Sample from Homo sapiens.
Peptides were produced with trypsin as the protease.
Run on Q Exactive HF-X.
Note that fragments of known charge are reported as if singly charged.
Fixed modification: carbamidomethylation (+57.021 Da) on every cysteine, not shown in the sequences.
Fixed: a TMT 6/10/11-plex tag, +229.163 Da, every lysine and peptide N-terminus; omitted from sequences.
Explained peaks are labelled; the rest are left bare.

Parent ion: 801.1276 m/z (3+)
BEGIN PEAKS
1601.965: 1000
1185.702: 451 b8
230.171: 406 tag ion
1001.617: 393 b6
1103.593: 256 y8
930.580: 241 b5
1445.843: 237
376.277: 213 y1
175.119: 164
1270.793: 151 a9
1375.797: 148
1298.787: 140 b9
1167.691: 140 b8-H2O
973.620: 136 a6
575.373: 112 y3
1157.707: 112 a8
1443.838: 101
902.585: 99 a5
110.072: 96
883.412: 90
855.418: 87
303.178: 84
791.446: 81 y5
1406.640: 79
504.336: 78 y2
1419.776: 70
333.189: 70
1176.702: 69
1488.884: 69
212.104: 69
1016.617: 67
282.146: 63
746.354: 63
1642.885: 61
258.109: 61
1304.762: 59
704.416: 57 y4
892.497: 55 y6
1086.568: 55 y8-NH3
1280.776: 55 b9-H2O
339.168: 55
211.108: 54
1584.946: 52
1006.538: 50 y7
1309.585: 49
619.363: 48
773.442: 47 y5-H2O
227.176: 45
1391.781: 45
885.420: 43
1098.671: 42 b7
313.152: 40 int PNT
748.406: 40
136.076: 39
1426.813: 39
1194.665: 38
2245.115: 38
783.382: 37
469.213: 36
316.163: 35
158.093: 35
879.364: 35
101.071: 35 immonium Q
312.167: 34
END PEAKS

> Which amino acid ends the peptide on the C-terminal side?
Lysine, written K.

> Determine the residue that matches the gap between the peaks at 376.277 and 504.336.
The gap amounts to 128.059; the matching residue is glutamine (Q) at residue mass 128.059.

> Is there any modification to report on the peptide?
No, there is none to report.

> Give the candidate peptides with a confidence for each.
AKGSQAPSLPNTSEAQK
Probability: 0.99

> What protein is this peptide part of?
Probable ATP-dependent RNA helicase DDX10 (DDX10, Q13206), residues 599 to 615.

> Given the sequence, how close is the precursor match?
The calculated value is m/z 801.1267, and the resulting error is +1.2 ppm.

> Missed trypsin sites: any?
Missed cleavages: 1; C-terminal to K2.